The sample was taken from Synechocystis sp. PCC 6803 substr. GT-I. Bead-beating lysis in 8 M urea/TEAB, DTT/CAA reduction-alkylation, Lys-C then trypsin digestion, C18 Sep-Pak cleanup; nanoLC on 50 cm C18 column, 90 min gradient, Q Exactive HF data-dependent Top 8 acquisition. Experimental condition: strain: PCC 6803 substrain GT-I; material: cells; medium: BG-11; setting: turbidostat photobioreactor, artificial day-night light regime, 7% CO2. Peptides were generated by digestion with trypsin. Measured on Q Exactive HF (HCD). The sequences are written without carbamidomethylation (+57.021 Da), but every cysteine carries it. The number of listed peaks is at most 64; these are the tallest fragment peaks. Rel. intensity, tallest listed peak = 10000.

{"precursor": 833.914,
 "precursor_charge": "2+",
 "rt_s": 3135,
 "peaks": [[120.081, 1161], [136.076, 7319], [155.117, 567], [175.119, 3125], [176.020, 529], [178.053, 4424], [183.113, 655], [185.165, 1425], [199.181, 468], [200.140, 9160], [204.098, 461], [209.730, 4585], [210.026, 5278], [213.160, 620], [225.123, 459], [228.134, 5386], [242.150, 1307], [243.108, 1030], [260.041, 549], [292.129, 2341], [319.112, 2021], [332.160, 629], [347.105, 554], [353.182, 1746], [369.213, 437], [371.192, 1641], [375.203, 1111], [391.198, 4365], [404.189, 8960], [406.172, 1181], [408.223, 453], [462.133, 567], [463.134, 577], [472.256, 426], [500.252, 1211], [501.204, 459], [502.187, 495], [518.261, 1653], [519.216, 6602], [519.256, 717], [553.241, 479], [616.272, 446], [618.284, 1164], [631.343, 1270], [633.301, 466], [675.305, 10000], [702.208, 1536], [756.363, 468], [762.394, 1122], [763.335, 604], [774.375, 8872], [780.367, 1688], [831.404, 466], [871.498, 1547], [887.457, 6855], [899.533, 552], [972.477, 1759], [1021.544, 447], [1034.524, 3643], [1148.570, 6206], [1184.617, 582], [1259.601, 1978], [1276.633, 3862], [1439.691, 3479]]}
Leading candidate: NLYQNFIVGVN(deam)GGDR [high]
PTMs: deamidation on N11
Calculated mass: 1665.8111 Da
Share of listed intensity explained: 73%
Backbone bonds with an ion: 11 of 14
From protein: Slr0689 protein (slr0689, P72961)
Protein's organism: Synechocystis sp.
Neutral mass: 1665.813 Da
Stretches of unproven order: N1-L2, G12-D14
Peak identities: 120.081 = imm. F, 136.076 = imm. Y, 175.119 = y1, 185.165 = int(IV-CO), 200.140 = a2, 213.160 = int(IV), 228.134 = b2, 243.108 = int(QN), 292.129 = int(YQ), 371.192 = int(VGVN(deam)), 375.203 = int(NFI), 391.198 = b3, 404.189 = y4, 406.172 = int(YQN), 501.204 = y5-H2O, 502.187 = y5-NH3, 519.216 = y5, 519.256 = b4, 553.241 = int(YQNF), 616.272 = b5-NH3, 618.284 = y6, 633.301 = b5, 675.305 = y7, 756.363 = y8-H2O, 763.335 = b6-NH3, 774.375 = y8, 780.367 = b6, 887.457 = y9, 1034.524 = y10, 1148.570 = y11, 1259.601 = y12-NH3, 1276.633 = y12, 1439.691 = y13